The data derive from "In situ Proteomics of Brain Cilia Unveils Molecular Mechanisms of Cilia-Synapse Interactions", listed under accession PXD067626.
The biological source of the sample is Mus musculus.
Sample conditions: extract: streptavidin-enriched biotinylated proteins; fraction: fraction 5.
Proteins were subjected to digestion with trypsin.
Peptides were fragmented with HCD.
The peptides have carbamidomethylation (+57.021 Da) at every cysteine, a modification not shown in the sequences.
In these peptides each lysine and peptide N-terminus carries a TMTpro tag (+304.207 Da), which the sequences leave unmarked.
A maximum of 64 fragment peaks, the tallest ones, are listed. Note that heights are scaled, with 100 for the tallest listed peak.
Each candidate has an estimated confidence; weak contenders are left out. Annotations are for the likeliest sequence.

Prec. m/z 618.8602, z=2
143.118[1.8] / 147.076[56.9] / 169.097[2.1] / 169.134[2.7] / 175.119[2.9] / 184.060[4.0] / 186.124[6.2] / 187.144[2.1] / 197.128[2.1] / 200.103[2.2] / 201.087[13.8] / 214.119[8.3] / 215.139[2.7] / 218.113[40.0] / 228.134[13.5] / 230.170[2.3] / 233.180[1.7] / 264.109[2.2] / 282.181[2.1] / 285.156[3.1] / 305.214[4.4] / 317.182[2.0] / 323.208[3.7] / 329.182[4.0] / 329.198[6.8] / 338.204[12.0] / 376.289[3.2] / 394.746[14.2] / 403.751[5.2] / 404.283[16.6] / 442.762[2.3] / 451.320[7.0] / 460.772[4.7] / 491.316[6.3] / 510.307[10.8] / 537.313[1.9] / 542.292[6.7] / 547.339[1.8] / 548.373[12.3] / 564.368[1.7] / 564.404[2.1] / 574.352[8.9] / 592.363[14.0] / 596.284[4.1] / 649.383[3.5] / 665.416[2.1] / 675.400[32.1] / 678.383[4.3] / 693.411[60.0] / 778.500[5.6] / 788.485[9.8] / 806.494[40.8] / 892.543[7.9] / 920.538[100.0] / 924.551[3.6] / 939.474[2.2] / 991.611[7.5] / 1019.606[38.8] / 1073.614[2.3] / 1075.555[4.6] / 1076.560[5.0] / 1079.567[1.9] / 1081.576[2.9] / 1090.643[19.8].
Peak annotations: y1 = 147.076; y2 = 218.113; y3 = 317.182; b1 = 404.283; b2 = 491.316; b3 = 592.363; b4 = 693.411; b5 = 806.494; b6 = 920.538; b7 = 1019.606; b8 = 1090.643; y2-18 = 200.103; y2-17 = 201.087; b3-18 = 574.352; b4-18 = 675.400; b5-18 = 788.485; b8-17 = 1073.614; a1 = 376.289; a3 = 564.368; a4 = 665.416; a5 = 778.500; a6 = 892.543; a7 = 991.611; int. NV-28 = 186.124; int. TL-28 = 187.144; int. TL-18 = 197.128; int. NV = 214.119; int. TL = 215.139; int. LN = 228.134; int. NVA = 285.156; int. TLN = 329.182; cleaved tag = 305.214
Proposed peptide: VSTTLNVAQ
Probability: 99%
PTMs: only the fixed ones
Monoisotopic mass: 1235.7046 Da
Matched intensity: 79%
Source protein: Unconventional myosin-Ib (Myo1b, P46735)
Position in protein: 336-344
Termini: one end was not made by the enzyme
Stretches of unproven order: none